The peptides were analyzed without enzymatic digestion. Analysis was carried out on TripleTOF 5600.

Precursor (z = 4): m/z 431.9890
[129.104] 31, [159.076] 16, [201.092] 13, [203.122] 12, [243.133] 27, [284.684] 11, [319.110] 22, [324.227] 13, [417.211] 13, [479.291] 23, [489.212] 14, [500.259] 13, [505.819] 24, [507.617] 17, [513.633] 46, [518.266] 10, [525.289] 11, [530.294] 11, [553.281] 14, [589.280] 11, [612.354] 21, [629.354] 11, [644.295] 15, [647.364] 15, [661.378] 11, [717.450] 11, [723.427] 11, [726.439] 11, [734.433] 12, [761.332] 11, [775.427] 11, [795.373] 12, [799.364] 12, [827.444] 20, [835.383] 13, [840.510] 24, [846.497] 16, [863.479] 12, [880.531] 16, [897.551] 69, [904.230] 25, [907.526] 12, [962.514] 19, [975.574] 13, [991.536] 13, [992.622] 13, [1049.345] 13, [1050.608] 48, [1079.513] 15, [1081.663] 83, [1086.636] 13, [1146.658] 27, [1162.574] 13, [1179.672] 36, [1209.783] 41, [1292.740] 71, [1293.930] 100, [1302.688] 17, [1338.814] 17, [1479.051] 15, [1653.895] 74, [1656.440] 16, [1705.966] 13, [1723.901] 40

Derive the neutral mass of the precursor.
The neutral mass is 1723.927 Da, from (m/z − 1.00728) × 4.

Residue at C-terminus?
That is arginine (R).

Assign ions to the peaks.
  1081.663 y_10+
  1653.895 y_15+
  897.551 y_8+
  513.633 y_14+++
  1209.783 y_11+
  505.819 y_9++
  840.510 y_7+
  479.291 b_14+++
  612.354 y_5-H2O+
  827.444 y_15++
  1338.814 y_12+
  880.531 y_8-NH3+
  159.076 a_2+
  644.295 b_6+
  500.259 y_4-NH3+
  324.227 int PLL
  992.622 y_9-H2O+
  726.439 y_6-NH3+
  661.378 y_12-NH3++

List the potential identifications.
ADEAEKALGPLLARDR (99%)